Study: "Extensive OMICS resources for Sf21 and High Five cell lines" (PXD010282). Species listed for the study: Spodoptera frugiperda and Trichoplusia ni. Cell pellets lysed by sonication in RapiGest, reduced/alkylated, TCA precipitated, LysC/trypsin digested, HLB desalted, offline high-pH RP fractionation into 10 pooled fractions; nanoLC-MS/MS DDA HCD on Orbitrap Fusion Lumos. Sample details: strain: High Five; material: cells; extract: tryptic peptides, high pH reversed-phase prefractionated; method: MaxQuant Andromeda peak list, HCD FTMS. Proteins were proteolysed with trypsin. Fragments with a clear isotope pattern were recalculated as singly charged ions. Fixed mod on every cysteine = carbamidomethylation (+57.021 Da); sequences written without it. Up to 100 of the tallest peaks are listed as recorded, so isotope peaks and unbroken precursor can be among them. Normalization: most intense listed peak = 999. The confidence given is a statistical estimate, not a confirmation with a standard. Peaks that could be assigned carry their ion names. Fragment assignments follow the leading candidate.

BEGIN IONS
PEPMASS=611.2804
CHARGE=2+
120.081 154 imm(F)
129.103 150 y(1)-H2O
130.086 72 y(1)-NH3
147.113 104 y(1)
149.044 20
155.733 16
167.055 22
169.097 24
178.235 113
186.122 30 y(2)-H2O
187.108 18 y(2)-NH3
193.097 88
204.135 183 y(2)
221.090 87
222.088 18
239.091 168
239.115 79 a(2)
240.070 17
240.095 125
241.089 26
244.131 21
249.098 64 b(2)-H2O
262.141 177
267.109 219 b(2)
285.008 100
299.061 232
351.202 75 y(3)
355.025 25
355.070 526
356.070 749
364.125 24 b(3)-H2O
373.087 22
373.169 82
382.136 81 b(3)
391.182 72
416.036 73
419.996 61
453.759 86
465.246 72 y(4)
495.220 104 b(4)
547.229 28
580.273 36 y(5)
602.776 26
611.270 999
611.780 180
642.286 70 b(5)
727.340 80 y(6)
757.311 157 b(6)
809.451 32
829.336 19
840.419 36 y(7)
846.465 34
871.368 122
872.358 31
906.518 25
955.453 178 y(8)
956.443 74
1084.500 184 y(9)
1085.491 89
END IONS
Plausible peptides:
1) HEDLFDNFGK | 99%
Chemical formula: C55H76N14O18
Monoisotopic mass: 1220.5462 Da
Mass error: +0.0 ppm
Explained intensity: 32%
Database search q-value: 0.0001
Source protein: Uncharacterized protein LOC113506575 (LOC113506575, A0A7E5WY45)
Protein's organism: Trichoplusia ni
Order not shown by the fragments: none